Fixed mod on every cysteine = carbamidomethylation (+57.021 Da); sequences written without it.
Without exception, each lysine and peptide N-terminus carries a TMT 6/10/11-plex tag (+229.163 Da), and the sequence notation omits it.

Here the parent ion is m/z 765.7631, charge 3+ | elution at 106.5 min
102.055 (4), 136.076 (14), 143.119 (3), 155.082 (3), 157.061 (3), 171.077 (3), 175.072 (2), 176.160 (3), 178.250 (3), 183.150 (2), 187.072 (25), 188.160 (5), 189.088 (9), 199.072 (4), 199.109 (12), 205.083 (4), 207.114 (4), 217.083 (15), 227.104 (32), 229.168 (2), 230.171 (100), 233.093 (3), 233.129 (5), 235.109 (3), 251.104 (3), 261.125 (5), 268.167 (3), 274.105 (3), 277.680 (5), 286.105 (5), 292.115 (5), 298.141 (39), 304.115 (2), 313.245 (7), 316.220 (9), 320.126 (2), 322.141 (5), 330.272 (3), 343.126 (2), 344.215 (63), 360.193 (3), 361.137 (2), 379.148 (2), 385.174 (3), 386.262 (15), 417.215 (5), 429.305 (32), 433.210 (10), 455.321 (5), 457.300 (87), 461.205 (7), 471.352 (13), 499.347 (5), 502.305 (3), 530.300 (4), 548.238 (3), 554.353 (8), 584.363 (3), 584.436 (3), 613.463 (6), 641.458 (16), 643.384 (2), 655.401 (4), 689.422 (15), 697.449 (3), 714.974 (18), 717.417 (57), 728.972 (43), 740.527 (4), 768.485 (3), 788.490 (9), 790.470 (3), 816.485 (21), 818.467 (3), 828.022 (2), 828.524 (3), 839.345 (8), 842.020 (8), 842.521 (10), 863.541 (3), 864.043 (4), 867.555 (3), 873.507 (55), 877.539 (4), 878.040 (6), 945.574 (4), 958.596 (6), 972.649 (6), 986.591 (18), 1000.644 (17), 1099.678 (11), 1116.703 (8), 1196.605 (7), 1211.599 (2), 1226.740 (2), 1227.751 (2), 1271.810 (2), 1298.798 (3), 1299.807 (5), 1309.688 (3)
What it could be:
#1 NLPYVGILKPEAYSSEG (prob. 0.99)
Mods: only the fixed ones
Precursor mass error: +4.8 ppm
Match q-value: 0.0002
Organism: Desulfitobacterium hafniense
Interpreted peaks:
- 205.083: y2+
- 292.115: y3+
- 379.148: y4+
- 839.345: y8+
- 1196.605: y9+
- 1309.688: y10+
- 344.215: b1+
- 457.300: b2+
- 554.353: b3+
- 717.417: b4+
- 816.485: b5+
- 873.507: b6+
- 986.591: b7+
- 1099.678: b8+
- 728.972: b9++
- 842.020: b11++
- 877.539: b12++
- 187.072: y2-H2O+
- 274.105: y3-H2O+
- 361.137: y4-H2O+
- 768.485: b10-H2O++
- 316.220: a1+
- 429.305: a2+
- 689.422: a4+
- 788.490: a5+
- 958.596: a7+
- 157.061: int. SS-H2O
- 175.072: int. SS
- 189.088: int. SE-CO
- 199.072: int. SE-H2O
- 199.109: int. PE-CO
- 207.114: int. AY-CO
- 217.083: int. SE
- 227.104: int. PE
- 233.093: int. YS-H2O
- 233.129: int. PY-CO
- 235.109: int. AY
- 251.104: int. YS
- 261.125: int. PY
- 286.105: int. SSE-H2O
- 298.141: int. PEA
- 304.115: int. SSE
- 322.141: int. AYS
- 360.193: int. PYV
- 417.215: int. PYVG
- 455.321: int. KP
- 461.205: int. PEAY
- 471.352: int. LK
- 530.300: int. PYVGI
- 548.238: int. PEAYS
- 584.363: int. KPE
- 584.436: int. ILK
- 641.458: int. GILK
- 643.384: int. PYVGIL
- 655.401: int. KPEA
- 697.449: int. LKPE
- 102.055: immonium E
- 136.076: immonium Y
- 230.171: cleaved tag
- 842.521: b11++ isotope
- 878.040: b12++ isotope

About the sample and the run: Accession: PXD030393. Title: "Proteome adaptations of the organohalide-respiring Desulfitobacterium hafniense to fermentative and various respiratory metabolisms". The sample comes from Desulfitobacterium hafniense DCB-2. The sample: strain: DCB-2; material: cells; extract: OFF-Gel peptide fraction; fraction: 02. Digestion enzyme: trypsin. The fragmentation method was HCD, and the measurements were made on Orbitrap Fusion Lumos.